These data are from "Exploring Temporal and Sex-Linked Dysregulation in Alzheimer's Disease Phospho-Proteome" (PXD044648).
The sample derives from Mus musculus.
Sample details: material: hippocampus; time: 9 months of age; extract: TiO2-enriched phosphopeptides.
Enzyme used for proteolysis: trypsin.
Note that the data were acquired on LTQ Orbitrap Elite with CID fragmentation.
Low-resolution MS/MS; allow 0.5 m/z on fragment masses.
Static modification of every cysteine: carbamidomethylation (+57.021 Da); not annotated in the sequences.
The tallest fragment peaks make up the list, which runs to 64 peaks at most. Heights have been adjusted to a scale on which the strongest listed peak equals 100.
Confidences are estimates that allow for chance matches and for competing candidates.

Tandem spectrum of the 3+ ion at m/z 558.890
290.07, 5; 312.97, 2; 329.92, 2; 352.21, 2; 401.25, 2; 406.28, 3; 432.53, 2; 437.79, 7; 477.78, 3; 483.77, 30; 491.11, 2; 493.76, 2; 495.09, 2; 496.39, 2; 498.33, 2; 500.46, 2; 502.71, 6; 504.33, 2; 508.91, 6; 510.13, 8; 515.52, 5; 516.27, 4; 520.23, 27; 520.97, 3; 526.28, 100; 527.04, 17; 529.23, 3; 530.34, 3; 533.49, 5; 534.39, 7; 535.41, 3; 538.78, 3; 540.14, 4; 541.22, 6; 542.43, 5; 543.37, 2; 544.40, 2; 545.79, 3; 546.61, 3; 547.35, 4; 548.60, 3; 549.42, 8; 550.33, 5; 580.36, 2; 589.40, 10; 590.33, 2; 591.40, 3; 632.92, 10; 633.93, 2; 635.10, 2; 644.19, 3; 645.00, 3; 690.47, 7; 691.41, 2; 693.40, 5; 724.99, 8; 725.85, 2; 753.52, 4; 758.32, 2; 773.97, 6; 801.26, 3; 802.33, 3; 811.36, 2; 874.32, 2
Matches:
* AGS(+79.97)DSFRPGEWDDR [98%]
Mods: phosphorylation on S3 | Monoisotopic mass: 1673.6471 Da | Intensity explained: 47% | Bond coverage: 8 of 13 | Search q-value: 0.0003 | Protein: Protein lifeguard 3 (Tmbim1, Q8BJZ3) | Organism: Mus musculus | Measured neutral mass: 1673.648 Da
Identified fragments: 290.07 = y2 | 437.79 = y7++ | 483.77 = y12-H3PO4+++ | 493.76 = b10-H3PO4++ | 526.28 = precursor-H3PO4+++ | 589.40 = y9++ | 591.40 = y4 | 632.92 = y10++ | 644.19 = b12-H3PO4++ | 690.47 = y11++ | 773.97 = y12++ | 801.26 = b7 | 802.33 = y13++